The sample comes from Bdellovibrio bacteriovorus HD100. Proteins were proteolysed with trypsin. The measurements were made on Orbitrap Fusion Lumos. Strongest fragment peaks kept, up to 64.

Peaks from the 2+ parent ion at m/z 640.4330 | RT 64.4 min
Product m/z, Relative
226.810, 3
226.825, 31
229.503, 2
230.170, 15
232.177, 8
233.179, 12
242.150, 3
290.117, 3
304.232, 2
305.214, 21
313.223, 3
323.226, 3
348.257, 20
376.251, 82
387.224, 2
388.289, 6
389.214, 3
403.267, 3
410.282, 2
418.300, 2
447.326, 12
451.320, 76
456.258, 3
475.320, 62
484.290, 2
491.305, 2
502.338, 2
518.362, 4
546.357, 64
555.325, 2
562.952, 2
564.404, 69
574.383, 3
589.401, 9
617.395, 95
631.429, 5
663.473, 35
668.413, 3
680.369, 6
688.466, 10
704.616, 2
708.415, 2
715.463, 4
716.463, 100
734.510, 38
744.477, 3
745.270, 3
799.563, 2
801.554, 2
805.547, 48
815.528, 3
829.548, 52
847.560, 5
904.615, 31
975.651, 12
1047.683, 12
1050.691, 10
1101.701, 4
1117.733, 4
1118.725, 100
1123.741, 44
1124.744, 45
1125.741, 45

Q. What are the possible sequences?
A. [TMTpro]-AVAAVLK[TMTpro]
ID confidence: 0.98

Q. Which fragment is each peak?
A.
242.150  int VAA
305.214  intact tag
348.257  a1
376.251  b1
447.326  a2
451.320  y1
475.320  b2
518.362  a3
546.357  b3
564.404  y2
589.401  a4
617.395  b4
631.429  p-18(2+)
663.473  y3
688.466  a5
716.463  b5
734.510  y4
801.554  a6
805.547  y5
829.548  b6
904.615  y6

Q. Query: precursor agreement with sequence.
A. Error in ppm: -0.5 (calculated m/z 640.4333).

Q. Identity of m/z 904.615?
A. The identity of the m/z 904.615 peak is y6: the last 6 residues (VAAVLK), charge 1+.